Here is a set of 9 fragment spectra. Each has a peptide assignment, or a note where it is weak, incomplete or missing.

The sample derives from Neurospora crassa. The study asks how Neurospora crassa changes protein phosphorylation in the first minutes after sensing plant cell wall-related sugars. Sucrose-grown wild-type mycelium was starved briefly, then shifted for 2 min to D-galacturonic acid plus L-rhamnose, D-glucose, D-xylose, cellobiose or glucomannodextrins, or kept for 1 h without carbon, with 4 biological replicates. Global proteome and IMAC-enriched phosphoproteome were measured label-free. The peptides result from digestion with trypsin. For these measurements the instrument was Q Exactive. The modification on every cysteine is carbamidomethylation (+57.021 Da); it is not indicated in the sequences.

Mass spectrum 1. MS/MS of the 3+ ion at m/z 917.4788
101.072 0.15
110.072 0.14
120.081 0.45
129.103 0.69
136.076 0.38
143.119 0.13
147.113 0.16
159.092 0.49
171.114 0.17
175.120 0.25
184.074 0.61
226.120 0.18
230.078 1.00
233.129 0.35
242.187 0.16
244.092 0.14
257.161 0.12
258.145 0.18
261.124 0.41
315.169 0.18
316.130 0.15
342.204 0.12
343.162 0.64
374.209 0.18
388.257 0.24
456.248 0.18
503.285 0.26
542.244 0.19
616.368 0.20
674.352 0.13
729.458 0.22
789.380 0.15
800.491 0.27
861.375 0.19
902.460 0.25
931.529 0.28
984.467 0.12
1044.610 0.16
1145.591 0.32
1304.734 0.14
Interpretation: DNILKPQSFGTQDPYLMALLDLQK selected as M+2 - 75%; alternatively DNILKPQSFGTQ(deam)DPYLMALLDLQK selected as M+1 - 10%; alternatively DNILKPQ(deam)SFGTQDPYLMALLDLQK selected as M+1 - 10%
Deamidation and a 13C precursor both add about 1 Da.
Interpreted peaks under the best match: [(101.072, "imm(Q)"), (120.081, "imm(F)"), (129.103, "y1-H2O"), (136.076, "imm(Y)"), (147.113, "y1"), (226.120, "internal-PQ"), (230.078, "b2"), (233.129, "internal-PY-CO"), (242.187, "internal-LK"), (244.092, "internal-QD"), (257.161, "y2-H2O"), (258.145, "y2-NH3"), (261.124, "internal-PY"), (315.169, "a3"), (342.204, "internal-LLD"), (343.162, "b3"), (374.209, "internal-PYL"), (388.257, "y3"), (456.248, "b4"), (503.285, "y4"), (616.368, "y5"), (729.458, "y6"), (800.491, "y7"), (931.529, "y8"), (1044.610, "y9"), (1304.734, "y11")]

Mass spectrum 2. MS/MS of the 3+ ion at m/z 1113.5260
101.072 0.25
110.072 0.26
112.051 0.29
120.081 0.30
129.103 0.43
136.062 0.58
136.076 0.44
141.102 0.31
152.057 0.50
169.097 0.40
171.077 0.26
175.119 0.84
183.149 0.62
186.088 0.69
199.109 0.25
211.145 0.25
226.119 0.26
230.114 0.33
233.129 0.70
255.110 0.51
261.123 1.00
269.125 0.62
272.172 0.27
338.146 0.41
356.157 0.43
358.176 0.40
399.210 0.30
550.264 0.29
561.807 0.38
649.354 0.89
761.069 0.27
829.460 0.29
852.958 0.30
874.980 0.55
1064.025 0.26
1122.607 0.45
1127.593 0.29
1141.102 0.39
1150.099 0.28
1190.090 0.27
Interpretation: GLSPSYNNADDEENNHHASRPPLRTSRFR selected as M+1 - 35%; alternatively anything else - 65%
Interpreted peaks: [(110.072, "imm(H)"), (120.081, "imm(F)"), (136.076, "imm(Y)"), (175.119, "y1"), (649.354, "y5-NH3")]

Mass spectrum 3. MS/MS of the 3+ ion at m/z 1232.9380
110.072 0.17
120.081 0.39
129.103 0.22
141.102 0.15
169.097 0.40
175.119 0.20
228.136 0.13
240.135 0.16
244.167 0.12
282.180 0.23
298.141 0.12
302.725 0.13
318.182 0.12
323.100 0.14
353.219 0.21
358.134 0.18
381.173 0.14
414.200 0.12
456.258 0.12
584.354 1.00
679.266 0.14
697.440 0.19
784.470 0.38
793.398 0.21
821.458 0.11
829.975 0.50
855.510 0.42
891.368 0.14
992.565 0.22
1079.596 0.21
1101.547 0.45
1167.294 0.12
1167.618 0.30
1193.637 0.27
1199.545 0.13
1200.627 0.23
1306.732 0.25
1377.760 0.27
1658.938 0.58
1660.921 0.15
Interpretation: INGDAPS(ph)RPQT(ph)PAETLASAPALALNSHASLPSRPK selected as M+1 - 65%; alternatively INGDAPS(ph)RPQTPAET(ph)LASAPALALNSHASLPSRPK selected as M+1 - 10%; alternatively INGDAPS(ph)RPQTPAETLAS(ph)APALALNSHASLPSRPK selected as M+1 - 10%; alternatively anything else - 15%
The doubt is over which residue is modified.
Interpreted peaks under the best match: [(110.072, "imm(H)"), (129.103, "y1-H2O"), (141.102, "internal-AP-CO"), (169.097, "internal-AP"), (228.136, "b2"), (240.135, "internal-APA"), (244.167, "y2"), (282.180, "internal-PAL"), (298.141, "internal-PAE"), (353.219, "internal-APAL"), (358.134, "internal-NGDA"), (584.354, "y5"), (697.440, "y6"), (784.470, "y7"), (793.398, "b8-H3PO4"), (821.458, "y16-NH3^2+"), (829.975, "y16^2+"), (855.510, "y8"), (891.368, "b8"), (992.565, "y9"), (1079.596, "y10"), (1193.637, "y11"), (1306.732, "y12"), (1377.760, "y13"), (1658.938, "y16")]

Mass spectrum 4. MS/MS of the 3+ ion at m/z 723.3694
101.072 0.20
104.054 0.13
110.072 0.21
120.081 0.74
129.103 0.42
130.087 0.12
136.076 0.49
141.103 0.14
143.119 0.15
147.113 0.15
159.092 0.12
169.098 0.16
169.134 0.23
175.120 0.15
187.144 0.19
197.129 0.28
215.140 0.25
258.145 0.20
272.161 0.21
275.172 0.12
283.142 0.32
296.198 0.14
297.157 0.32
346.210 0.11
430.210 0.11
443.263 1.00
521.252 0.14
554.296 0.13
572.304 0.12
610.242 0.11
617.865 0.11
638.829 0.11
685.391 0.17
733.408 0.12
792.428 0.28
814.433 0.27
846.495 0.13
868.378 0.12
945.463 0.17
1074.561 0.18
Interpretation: KTGQLTYPANFMELEPAQK selected as M+2 - 99%
Interpreted peaks: [(101.072, "imm(Q)"), (104.054, "imm(M)"), (120.081, "imm(F)"), (129.103, "y1-H2O"), (130.087, "y1-NH3"), (136.076, "imm(Y)"), (141.103, "internal-PA-CO"), (147.113, "y1"), (169.098, "internal-PA"), (187.144, "internal-LT-CO"), (197.129, "internal-LT-H2O"), (215.140, "internal-LT"), (258.145, "y2-NH3"), (275.172, "y2"), (283.142, "internal-PAN"), (297.157, "internal-PAQ"), (346.210, "y3"), (430.210, "internal-PANF"), (443.263, "y4"), (554.296, "y5-H2O"), (572.304, "y5"), (685.391, "y6"), (792.428, "b7"), (814.433, "y7"), (1074.561, "b10")]

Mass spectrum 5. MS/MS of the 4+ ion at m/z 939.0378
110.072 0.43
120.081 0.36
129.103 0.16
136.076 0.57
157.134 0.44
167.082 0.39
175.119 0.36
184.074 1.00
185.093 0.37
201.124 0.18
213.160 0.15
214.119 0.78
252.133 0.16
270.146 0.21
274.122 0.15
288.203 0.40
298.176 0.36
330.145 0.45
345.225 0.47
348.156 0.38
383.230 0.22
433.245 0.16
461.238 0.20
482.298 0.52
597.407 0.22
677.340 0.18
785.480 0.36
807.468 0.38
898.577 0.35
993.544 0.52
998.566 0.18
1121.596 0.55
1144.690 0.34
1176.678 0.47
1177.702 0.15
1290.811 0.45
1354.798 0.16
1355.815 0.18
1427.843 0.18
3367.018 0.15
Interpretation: ALPSYLCPATLVIPTVLHSLIHPVLM(ox)LSTPLVLR selected as M+2 - 60%; alternatively anything else - 40%
Interpreted peaks: [(110.072, "imm(H)"), (136.076, "imm(Y)"), (157.134, "a2"), (175.119, "y1"), (252.133, "internal-PAT-H2O"), (270.146, "internal-PAT"), (288.203, "y2"), (298.176, "internal-LPS"), (330.145, "internal-PSY-H2O"), (348.156, "internal-PSY"), (383.230, "internal-PATL"), (461.238, "internal-LPSY"), (482.298, "internal-PATLV"), (597.407, "y5"), (785.480, "y7"), (898.577, "y8"), (1144.690, "y21-CH4SO^2+"), (1176.678, "y21^2+"), (1290.811, "y12-CH4SO"), (1354.798, "y12")]

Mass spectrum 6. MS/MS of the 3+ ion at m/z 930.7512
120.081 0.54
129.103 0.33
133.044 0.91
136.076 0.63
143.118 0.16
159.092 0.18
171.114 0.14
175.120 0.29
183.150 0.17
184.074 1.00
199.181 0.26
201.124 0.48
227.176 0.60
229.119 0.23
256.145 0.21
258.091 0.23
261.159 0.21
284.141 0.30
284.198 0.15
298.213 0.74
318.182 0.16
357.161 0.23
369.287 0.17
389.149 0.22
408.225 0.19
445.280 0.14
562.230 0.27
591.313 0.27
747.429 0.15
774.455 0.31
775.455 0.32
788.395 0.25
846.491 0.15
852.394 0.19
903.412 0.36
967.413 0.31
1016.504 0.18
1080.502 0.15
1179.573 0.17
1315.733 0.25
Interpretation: DLCPWYDGPSLLEYLDNM(ox)SSLER selected as M+1 - 90%
Interpreted peaks: [(133.044, "imm(C(cam))"), (136.076, "imm(Y)"), (159.092, "imm(W)"), (175.120, "y1"), (201.124, "a2"), (229.119, "b2"), (389.149, "b3"), (562.230, "internal-PWYD"), (591.313, "y5"), (788.395, "y7-CH4SO"), (852.394, "y7"), (967.413, "y8"), (1016.504, "y9-CH4SO"), (1080.502, "y9"), (1179.573, "y10-CH4SO")]

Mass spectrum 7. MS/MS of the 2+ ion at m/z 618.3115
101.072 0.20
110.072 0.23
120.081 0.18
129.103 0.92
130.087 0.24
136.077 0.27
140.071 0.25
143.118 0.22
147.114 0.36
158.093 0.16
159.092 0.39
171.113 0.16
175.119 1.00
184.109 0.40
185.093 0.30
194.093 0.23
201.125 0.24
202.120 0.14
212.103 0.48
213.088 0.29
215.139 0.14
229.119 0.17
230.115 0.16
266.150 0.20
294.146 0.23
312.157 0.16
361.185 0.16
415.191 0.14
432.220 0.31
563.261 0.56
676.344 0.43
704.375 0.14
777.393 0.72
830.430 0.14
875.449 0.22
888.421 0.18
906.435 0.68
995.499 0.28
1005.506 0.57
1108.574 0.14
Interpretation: QTVETLMAGER selected as M+1 - 99%
Interpreted peaks: [(101.072, "a1"), (158.093, "y1-NH3"), (175.119, "y1"), (201.125, "internal-TV"), (202.120, "a2"), (212.103, "b2-H2O"), (213.088, "b2-NH3"), (215.139, "internal-TL"), (229.119, "internal-VE"), (230.115, "b2"), (312.157, "b3-NH3"), (361.185, "y3"), (415.191, "y4-NH3"), (432.220, "y4"), (563.261, "y5"), (676.344, "y6"), (777.393, "y7"), (888.421, "y8-H2O"), (906.435, "y8"), (1005.506, "y9")]

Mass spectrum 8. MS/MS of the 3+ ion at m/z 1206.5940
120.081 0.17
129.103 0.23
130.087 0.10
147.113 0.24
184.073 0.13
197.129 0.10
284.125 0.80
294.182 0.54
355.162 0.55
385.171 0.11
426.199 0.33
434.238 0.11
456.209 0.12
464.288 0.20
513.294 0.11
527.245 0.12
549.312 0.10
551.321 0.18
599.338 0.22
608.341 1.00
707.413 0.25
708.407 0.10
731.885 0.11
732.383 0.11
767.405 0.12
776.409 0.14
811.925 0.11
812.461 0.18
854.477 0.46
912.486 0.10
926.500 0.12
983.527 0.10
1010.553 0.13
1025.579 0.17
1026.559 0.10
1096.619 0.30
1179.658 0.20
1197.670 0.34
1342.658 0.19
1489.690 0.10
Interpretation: LPVVNFAAGGVATPADAALMMEFGCDGVFVGSGIFK selected as M+2 - 90%
Interpreted peaks: [(120.081, "imm(F)"), (129.103, "y1-H2O"), (130.087, "y1-NH3"), (147.113, "y1"), (197.129, "internal-PV"), (284.125, "internal-PAD"), (294.182, "y2"), (355.162, "internal-PADA"), (385.171, "internal-TPAD"), (426.199, "internal-PADAA"), (464.288, "y4"), (551.321, "y5"), (608.341, "y6"), (707.413, "y7"), (812.461, "b8"), (854.477, "y8"), (926.500, "b10"), (1010.553, "y10"), (1025.579, "b11"), (1096.619, "b12"), (1179.658, "b13-H2O"), (1197.670, "b13"), (1342.658, "y13")]

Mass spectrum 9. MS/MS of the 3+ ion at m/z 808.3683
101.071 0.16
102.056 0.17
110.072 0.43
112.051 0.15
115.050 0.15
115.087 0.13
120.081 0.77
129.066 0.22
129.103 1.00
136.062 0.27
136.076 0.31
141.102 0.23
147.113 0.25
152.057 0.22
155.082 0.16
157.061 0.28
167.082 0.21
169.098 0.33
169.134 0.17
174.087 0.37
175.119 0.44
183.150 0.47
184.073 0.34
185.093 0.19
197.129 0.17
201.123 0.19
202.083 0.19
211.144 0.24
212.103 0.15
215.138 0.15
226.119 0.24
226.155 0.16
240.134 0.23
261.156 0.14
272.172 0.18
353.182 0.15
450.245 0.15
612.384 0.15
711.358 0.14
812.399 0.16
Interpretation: NSPLSM(ox)LS(ph)PKDDVETNFAFGR selected as M+2 - 45%; alternatively NSPLS(ph)M(ox)LSPKDDVETNFAFGR selected as M+2 - 10%; alternatively anything else - 45%
The doubt is over which residue is modified.
Interpreted peaks under the best match: [(102.056, "imm(E)"), (120.081, "imm(F)"), (174.087, "a2"), (175.119, "y1"), (184.073, "b2-H2O"), (202.083, "b2"), (450.245, "y4"), (711.358, "y6"), (812.399, "y7")]